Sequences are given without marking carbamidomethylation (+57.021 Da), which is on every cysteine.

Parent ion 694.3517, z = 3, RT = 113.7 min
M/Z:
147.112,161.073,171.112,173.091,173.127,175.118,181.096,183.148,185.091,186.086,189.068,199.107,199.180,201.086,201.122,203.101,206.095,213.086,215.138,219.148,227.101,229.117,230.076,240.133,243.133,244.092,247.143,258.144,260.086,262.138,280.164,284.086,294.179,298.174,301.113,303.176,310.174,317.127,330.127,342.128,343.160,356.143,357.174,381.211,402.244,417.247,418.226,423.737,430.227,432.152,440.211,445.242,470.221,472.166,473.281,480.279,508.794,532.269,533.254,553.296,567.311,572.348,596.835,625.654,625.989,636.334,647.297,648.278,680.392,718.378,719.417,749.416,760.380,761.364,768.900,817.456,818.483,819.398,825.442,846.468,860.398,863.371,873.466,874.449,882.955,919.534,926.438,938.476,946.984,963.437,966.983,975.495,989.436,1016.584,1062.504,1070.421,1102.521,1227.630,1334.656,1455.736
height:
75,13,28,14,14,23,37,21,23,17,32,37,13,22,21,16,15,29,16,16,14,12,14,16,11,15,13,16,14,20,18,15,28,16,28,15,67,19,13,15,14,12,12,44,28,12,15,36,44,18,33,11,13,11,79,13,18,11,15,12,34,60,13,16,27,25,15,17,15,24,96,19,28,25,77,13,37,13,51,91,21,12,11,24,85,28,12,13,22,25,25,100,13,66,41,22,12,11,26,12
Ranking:
1) MGQDLTNEERNLLSVAYK	99%
PTMs: none
Chemical formula: C88H145N25O31S
Calculated monoisotopic mass: 2080.0259 Da
Precursor mass error: +3.5 ppm
Share of listed intensity explained: 33%
Protein match: 14-3-3 domain-containing protein (ywhaq, A0A671YPV9)
Position in protein: 33-50
Protein's organism: Sparus aurata
Order not shown by the fragments: N7-E8, E9-L12
Fragment matches:
147.112,y1
161.073,a2
189.068,b2
240.133,internal SVA-H2O
258.144,internal SVA
301.113,internal GQD
310.174,y2
317.127,b3
357.174,internal QDL
381.211,y3
432.152,b4
480.279,y4
567.311,y5
596.835,y10++
680.392,y6
718.378,y12++
760.380,y13-NH3++
768.900,y13++
825.442,y14++
874.449,y15-NH3++
882.955,y15++
938.476,y16-NH3++
946.984,y16++
966.983,y17-NH3++
975.495,y17++
Probably co-isolated: IKAEYEGDGVPTVFVAVAGR, charge 3, m/z 693.37; its peaks: y1 175.118, y3 303.176, y4 402.244, y5 473.281, y6 572.348, y7 719.417, y8 818.483, y9 919.534, b9 963.437, y10 1016.584, b10 1062.504

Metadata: Species sampled: Sparus aurata. The sample: material: skin mucus; treatment: hypoxia. Cleaved with trypsin. The experiment used Q Exactive as its mass spectrometer.